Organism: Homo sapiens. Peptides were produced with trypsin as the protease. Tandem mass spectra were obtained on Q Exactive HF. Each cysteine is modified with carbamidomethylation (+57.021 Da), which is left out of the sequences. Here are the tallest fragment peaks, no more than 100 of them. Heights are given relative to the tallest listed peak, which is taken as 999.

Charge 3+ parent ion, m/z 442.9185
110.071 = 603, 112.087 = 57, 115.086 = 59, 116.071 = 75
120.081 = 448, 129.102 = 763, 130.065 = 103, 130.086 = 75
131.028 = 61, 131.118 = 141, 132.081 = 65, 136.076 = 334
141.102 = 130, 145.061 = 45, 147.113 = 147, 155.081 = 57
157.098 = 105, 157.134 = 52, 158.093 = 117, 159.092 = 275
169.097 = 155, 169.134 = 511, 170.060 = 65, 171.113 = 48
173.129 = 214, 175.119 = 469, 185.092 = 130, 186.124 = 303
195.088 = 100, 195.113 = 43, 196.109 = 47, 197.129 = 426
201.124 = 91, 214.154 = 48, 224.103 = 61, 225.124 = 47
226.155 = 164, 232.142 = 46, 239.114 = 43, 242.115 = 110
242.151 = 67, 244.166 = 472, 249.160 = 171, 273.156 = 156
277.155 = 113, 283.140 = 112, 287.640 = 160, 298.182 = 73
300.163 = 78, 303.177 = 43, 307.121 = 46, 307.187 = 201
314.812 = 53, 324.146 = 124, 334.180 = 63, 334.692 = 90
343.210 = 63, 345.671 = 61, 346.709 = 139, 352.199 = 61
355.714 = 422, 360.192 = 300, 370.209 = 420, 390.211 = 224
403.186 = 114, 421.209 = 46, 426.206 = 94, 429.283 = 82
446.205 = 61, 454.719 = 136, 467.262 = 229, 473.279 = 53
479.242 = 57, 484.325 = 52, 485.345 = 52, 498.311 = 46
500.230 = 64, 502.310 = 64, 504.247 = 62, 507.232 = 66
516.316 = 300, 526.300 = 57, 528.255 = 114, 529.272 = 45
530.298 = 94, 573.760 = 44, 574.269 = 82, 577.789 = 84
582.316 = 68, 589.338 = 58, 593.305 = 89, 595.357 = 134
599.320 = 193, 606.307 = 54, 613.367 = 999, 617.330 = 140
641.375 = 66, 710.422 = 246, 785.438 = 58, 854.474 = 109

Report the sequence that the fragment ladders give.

With m/z 442.9185 and charge 3+, the precursor has a neutral mass of 1325.734 Da.

Reading the y ions from the C-terminus, with water plus a proton (19.018) as the start:
y1 147.113: +128.095 = K
y2 244.166: +97.053 = P
y4 429.283: +185.117 = maybe G + K; order not shown
y5 516.316: +87.033 = S
y6 613.367: +97.051 = P
y7 710.422: +97.055 = P
y9 854.474: +144.052 = maybe G + S; order not shown
Taking the last y ion from MH+ leaves 472.27 = residues not identified by this step

Series: b; read from: N-terminus; start: a proton (1.007):
b2 197.129: +196.122 = maybe P + V; order not shown
b3 360.192: +163.063 = Y
b4 473.279: +113.087 = L/I
b5 530.298: +57.019 = G
b6 617.330: +87.032 = S

The steps fix {196.122}YLGSPPS{185.117}PK, where a mass stands for residues that they leave open. L is written for L/I.

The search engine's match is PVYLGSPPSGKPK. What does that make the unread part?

196.122 Da is PV, whose residues add up to 196.121.
185.117 Da is GK, whose residues add up to 185.116.
The peptide's calculated mass is 1325.734 Da.

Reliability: very strong
Peak annotations:
147.113 → y1
244.166 → y2
429.283 → y4
516.316 → y5
613.367 → y6
307.187 → y6²⁺
710.422 → y7
355.714 → y7²⁺
854.474 → y9
197.129 → b2
360.192 → b3
473.279 → b4
530.298 → b5
617.330 → b6
129.102 → y1-H2O
130.086 → y1-NH3
226.155 → y2-H2O
595.357 → y6-H2O
298.182 → y6-H2O²⁺
346.709 → y7-H2O²⁺
599.320 → b6-H2O
169.134 → a2
589.338 → a6
224.103 → int GSP-H2O
242.115 → int GSP
273.156 → int SGK
370.209 → int PSGK
421.209 → int YLGS
467.262 → int PPSGK
136.076 → imm(Y)